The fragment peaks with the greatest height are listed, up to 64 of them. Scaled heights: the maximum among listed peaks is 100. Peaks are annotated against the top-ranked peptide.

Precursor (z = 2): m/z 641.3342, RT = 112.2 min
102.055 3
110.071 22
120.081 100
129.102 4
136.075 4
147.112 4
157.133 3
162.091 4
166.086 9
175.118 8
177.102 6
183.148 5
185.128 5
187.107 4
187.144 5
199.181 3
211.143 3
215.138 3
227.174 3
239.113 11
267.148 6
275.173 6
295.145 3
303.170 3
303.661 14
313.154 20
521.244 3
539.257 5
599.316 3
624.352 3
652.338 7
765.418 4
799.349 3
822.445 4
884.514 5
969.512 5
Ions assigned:
166.086 y1 +F
313.154 y2 +F
239.113 b2 +HT
539.257 b5 +GGK(+58.01)
652.338 b6 +I
765.418 b7 +L
822.445 b8 +G
969.512 b9 +F
295.145 y2-H2O
521.244 b5-H2O
199.181 int. IL-CO
227.174 int. IL
110.071 immonium H
120.081 immonium F
Interpretation: HTGGK(+58.01)ILGFFF
Assignment confidence: moderate, 70%

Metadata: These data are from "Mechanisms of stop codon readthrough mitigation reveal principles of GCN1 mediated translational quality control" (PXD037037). The study covers Caenorhabditis elegans and Homo sapiens. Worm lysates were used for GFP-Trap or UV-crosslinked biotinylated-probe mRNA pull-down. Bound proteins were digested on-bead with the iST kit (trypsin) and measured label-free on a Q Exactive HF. Digested with trypsin. Recorded with HCD fragmentation (instrument: Q Exactive HF).